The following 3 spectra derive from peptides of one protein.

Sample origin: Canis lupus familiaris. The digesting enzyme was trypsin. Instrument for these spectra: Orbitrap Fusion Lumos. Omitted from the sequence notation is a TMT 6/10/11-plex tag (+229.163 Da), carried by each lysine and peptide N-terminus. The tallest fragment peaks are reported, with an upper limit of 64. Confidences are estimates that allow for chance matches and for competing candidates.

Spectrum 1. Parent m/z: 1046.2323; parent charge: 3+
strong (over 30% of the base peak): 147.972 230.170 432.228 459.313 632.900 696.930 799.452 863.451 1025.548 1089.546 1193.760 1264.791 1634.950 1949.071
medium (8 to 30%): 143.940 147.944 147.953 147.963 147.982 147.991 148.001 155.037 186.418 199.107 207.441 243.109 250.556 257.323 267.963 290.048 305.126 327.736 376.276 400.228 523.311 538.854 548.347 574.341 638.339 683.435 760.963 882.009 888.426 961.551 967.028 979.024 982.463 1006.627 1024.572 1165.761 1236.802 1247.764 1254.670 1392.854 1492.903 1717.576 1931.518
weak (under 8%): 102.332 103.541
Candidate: VLRPQVTAVAQQNQGEVPEPQDM(+15.99)K
Certainty: confident, 99%
Interpreted peaks:
- 376.28: y1
- 523.31: y2
- 638.34: y3
- 863.45: y5
- 432.23: y5(2+)
- 1089.55: y7
- 1193.76: b9
- 1264.79: b10
- 632.90: b10(2+)
- 1392.85: b11
- 696.93: b11(2+)
- 760.96: b12(2+)
- 1634.95: b13
- 882.01: b14(2+)
- 1949.07: b16
- 1024.57: b17(2+)
- 459.31: y2-64
- 574.34: y3-64
- 799.45: y5-64
- 400.23: y5-64(2+)
- 1025.55: y7-64
- 1006.63: b7-17
- 1247.76: b10-17
- 1165.76: a9
- 1236.80: a10
- 230.17: tag ion

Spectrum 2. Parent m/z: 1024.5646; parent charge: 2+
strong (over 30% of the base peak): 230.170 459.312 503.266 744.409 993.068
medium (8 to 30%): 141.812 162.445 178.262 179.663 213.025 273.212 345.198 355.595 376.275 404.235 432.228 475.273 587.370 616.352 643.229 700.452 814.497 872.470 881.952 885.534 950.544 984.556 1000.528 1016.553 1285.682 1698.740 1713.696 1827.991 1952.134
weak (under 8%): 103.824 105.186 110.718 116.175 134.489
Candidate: DSAIQQQVANLQM(+15.99)K
Certainty: confident, 99%
Interpreted peaks:
- 376.28: y1
- 345.20: b1
- 432.23: b2
- 503.27: b3
- 616.35: b4
- 744.41: b5
- 872.47: b6
- 1000.53: b7
- 459.31: y2-64
- 587.37: y3-64
- 700.45: y4-64
- 814.50: y5-64
- 885.53: y6-64
- 404.24: a2
- 475.27: a3
- 230.17: tag ion

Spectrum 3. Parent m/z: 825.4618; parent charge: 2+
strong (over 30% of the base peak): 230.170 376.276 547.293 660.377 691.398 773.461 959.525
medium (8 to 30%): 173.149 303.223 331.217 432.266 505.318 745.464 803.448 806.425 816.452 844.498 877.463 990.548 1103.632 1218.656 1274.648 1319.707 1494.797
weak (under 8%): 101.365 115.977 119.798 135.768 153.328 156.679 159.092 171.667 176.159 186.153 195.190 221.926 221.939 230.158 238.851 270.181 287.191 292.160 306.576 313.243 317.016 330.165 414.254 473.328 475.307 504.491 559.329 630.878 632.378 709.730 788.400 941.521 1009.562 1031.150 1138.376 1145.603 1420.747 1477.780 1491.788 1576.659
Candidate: TTDLLADWEK
Certainty: confident, 99%
Interpreted peaks:
- 376.28: y1
- 505.32: y2
- 691.40: y3
- 806.43: y4
- 877.46: y5
- 990.55: y6
- 1103.63: y7
- 1218.66: y8
- 1319.71: y9
- 331.22: b1
- 432.27: b2
- 547.29: b3
- 660.38: b4
- 773.46: b5
- 844.50: b6
- 959.53: b7
- 1145.60: b8
- 1274.65: b9
- 414.25: b2-18
- 941.52: b7-18
- 303.22: a1
- 632.38: a4
- 745.46: a5
- 816.45: precursor-18(2+)
- 330.17: internal-TDL
- 159.09: imm. W
- 230.17: tag ion

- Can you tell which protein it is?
  Cytoplasmic dynein 1 heavy chain 1 (DYNC1H1, A0A8C0S0J3).